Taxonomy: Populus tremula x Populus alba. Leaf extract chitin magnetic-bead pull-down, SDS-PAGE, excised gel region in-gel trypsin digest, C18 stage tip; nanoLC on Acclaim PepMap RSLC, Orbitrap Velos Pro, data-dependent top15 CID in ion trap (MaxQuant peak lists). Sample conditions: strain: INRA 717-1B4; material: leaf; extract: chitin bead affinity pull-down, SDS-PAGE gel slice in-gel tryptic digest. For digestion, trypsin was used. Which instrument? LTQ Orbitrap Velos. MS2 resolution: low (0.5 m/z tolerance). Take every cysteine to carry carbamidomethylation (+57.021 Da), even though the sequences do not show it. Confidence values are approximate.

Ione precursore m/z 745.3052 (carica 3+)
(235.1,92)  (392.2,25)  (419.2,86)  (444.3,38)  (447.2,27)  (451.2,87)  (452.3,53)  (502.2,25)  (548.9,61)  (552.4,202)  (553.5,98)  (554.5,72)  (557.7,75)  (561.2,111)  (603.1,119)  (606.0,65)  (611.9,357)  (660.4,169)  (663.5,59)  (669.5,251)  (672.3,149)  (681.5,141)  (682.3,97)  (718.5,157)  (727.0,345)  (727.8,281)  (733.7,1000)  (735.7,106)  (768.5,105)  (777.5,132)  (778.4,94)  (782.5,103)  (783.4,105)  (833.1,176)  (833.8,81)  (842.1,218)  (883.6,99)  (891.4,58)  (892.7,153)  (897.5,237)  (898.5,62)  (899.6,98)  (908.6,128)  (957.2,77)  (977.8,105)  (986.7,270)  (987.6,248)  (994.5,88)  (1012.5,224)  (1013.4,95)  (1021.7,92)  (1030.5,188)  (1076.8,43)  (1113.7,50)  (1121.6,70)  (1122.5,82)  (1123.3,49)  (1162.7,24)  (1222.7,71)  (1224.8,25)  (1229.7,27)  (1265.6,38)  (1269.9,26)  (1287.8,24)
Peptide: DFGVKDDGGDDTDDTETFER - 0.99
Formula: C91H132N24O42
Theoretical neutral mass: 2232.8931 Da
Mass error: +0.3 ppm
Labelled peaks:
419.2 b4+
552.4 y4+
553.5 y4+ M+1
561.2 b11++
603.1 b12-H2O++
611.9 b12++
660.4 b13-H2O++
669.5 b13++
672.3 y11++
681.5 y5+
727.0 b14++
768.5 b15-H2O++
777.5 b7+ or b15++
782.5 y6+
833.1 b16-H2O++
842.1 b16++
883.6 b17-H2O++
891.4 b9+
892.7 b17++
897.5 y7+
898.5 y7+ M+1
899.6 y16-H2O++
908.6 y16++
986.7 y18++
994.5 y8-H2O+
1012.5 y8+
1013.4 y8+ M+1
1021.7 b19-H2O++
1030.5 b19++
1113.7 y9+
1121.6 b11+
1222.7 b12+